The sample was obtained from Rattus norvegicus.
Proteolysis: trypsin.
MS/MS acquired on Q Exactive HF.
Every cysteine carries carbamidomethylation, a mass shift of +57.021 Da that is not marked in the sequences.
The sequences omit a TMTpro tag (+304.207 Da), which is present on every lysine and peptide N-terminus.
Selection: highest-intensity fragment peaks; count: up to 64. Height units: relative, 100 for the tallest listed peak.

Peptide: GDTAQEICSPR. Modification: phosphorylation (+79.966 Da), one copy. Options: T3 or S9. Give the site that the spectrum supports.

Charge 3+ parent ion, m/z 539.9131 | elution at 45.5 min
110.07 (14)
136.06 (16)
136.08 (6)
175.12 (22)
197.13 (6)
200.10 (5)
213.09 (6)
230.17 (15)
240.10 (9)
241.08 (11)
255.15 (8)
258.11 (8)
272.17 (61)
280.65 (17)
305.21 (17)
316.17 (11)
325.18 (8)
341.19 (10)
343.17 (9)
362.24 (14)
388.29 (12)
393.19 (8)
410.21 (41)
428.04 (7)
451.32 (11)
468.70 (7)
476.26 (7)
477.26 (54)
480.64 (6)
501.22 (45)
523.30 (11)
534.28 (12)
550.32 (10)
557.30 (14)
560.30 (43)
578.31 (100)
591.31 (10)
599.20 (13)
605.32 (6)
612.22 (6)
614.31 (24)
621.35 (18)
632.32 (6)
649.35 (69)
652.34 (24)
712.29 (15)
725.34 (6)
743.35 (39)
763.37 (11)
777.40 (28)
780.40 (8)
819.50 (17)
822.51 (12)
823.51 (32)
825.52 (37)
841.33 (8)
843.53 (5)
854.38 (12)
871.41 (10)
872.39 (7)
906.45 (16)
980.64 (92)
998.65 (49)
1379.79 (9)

S9 is the modified position, so the peptide reads GDTAQEICS[+79.9663]PR. b3 at 578.31, b4 at 649.35 and b5 at 777.40 will fit S9 but will not fit T3.

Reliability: secure
Peak assignments:
m/z 578.31: b3
m/z 649.35: b4
m/z 272.17: y2
m/z 477.26: b2
m/z 501.22: y4-H3PO4
m/z 560.30: b3-H2O
m/z 743.35: y6-H3PO4
m/z 777.40: b5
m/z 614.31: y5-H3PO4
m/z 175.12: y1
m/z 621.35: a4
m/z 305.21: intact tag
m/z 906.45: b6
m/z 712.29: y5
m/z 362.24: b1
m/z 599.20: y4
m/z 341.19: y3-H3PO4
m/z 871.41: y7-H3PO4
m/z 550.32: a3
m/z 240.10: int QE-H2O
m/z 841.33: y6
m/z 258.11: int QE
m/z 255.15: y2-NH3
m/z 200.10: int AQ